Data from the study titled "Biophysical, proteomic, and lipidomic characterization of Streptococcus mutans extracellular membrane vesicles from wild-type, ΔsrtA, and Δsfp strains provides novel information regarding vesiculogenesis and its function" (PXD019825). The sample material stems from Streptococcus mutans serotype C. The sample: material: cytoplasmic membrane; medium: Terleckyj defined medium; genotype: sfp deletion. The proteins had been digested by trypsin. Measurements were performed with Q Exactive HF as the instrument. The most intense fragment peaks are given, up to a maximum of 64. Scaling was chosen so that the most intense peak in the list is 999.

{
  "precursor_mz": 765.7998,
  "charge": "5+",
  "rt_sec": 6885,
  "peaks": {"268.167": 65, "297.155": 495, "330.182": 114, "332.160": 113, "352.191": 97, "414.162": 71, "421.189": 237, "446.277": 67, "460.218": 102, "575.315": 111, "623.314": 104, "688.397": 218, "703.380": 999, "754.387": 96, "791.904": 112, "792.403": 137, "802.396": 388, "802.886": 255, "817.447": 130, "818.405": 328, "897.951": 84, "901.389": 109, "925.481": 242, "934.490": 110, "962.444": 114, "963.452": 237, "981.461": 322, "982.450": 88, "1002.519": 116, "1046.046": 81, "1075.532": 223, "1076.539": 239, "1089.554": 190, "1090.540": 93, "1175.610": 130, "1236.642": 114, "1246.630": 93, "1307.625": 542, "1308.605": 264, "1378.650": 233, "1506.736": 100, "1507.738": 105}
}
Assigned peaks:
* 703.380 = y6
* 352.191 = y6²⁺
* 818.405 = y7
* 981.461 = y8
* 1307.625 = y11
* 1378.650 = y12
* 1506.736 = y13
* 802.396 = y14²⁺
* 1246.630 = y34³⁺
* 414.162 = b3
* 791.904 = b14²⁺
* 934.490 = b17²⁺
* 963.452 = y8-H2O
* 925.481 = b17-H2O²⁺
* 1046.046 = b20-H2O²⁺
* 268.167 = internal GIP
* 297.155 = internal PQA
* 332.160 = internal PYA
* 460.218 = internal PYAQ
* 623.314 = internal PQAPTQ
* 792.403 = b14²⁺ iso1
* 1507.738 = y13 iso1
Sequence: SYYGKDLKDLSIAQLATLAGIPQAPTQYDPYAQPK 0.90
Mods: none | Monoisotopic mass: 3823.9673 Da | Precursor error: -1.2 ppm | Intensity explained: 63% | Bond coverage: 11 of 34 | Protein: Penicillin-binding protein PBP1A (pbp1a, A0AAX1K0V0) | Protein positions: 219-253 | Taxon: Streptococcus mutans | Order taken from the database: G4-Q14, L15-T17, L18-I21, P25-Q27, P30-K35